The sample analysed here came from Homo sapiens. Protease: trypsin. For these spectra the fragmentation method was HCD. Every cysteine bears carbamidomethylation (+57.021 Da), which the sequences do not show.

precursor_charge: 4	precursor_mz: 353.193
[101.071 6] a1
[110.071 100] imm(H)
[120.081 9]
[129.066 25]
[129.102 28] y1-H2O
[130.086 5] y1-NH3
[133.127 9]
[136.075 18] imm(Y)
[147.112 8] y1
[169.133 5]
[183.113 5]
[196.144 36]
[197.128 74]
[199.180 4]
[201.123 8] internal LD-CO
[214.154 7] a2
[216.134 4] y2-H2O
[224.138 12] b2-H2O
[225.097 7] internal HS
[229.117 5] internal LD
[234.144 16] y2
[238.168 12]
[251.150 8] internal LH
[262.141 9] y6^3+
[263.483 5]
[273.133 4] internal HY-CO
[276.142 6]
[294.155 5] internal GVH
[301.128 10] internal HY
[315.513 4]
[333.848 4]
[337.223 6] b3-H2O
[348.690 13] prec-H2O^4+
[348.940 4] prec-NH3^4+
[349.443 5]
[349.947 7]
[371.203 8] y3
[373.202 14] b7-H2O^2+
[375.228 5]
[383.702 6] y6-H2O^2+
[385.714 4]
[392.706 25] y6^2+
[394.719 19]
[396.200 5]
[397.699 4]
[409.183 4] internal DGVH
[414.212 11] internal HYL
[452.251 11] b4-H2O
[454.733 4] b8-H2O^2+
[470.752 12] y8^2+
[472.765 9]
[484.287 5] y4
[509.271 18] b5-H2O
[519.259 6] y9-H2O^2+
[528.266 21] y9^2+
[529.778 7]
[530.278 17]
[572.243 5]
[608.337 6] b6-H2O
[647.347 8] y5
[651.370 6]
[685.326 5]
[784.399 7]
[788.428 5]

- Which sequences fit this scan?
  - QILDGVHYLHSK 99%